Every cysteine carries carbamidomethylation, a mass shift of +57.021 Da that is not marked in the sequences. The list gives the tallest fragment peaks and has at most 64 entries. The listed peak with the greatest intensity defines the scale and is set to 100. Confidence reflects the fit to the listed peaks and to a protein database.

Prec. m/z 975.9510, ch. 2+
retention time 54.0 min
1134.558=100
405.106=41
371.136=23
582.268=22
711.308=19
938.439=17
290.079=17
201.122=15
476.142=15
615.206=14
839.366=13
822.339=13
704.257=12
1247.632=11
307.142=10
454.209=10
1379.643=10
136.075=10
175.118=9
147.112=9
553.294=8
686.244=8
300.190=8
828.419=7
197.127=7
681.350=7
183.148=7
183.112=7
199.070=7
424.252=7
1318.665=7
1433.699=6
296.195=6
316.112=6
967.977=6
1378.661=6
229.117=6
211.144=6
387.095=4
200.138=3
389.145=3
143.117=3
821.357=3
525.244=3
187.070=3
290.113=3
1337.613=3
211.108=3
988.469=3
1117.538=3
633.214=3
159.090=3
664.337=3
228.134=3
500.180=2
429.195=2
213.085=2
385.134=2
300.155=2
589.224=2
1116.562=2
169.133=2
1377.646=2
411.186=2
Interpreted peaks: y1 at 147.112 | y2 at 307.142 | y3 at 454.209 | y4 at 525.244 | y5 at 582.268 | y6 at 711.308 | y7 at 839.366 | y8 at 938.439 | y10 at 1134.558 | y11 at 1247.632 | y12 at 1318.665 | y13 at 1433.699 | b2 at 229.117 | b3 at 389.145 | b5 at 633.214 | b6 at 704.257 | y2-NH3 at 290.113 | y7-H2O at 821.357 | y7-NH3 at 822.339 | y10-NH3 at 1117.538 | b2-H2O at 211.108 | b3-H2O at 371.136 | b4-H2O at 500.180 | b5-H2O at 615.206 | b6-H2O at 686.244 | a2 at 201.122 | PV-CO internal at 169.133 | LP-CO internal at 183.148 | DA internal at 187.070 | PV internal at 197.127 | VQ-CO internal at 200.138 | LP internal at 211.144 | VQ internal at 228.134 | CE internal at 290.079 | PVV internal at 296.195 | DAL internal at 300.155 | EDA internal at 316.112 | CED-H2O internal at 387.095 | CED internal at 405.106 | PVVQ internal at 424.252 | EDAL internal at 429.195 | CEDA internal at 476.142 | PVVQE internal at 553.294
Peptide matches: {"EVCEDALPVVQEGAFCK": 0.99}
Modified residues: only the fixed ones | Calculated monoisotopic mass: 1949.8863 Da | Precursor error: +0.6 ppm | Matched intensity: 82% | Bond coverage: 14 of 16 | Source protein: Uncharacterized protein (PTTT1_LOCUS31293, A0A8J9T8V0) | Organism: Phaeodactylum tricornutum | Neutral mass: 1949.887 Da

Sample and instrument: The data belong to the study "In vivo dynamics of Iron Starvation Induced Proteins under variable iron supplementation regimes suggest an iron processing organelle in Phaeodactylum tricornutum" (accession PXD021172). The sample derives from Phaeodactylum tricornutum. Cells grown in Mf medium, then 3 days iron-deficient ± 1 µM Ga(III)-DFCH; sonication with digitonin, acetone precipitation, trypsin digestion, ZipTip desalting; nanoLC C18 50 cm, 2 h gradient, Q Exactive Plus, HCD Top20 DDA. Conditions of this sample: material: cells. Proteolysis was carried out with trypsin. The instrument in this experiment was Q Exactive Plus.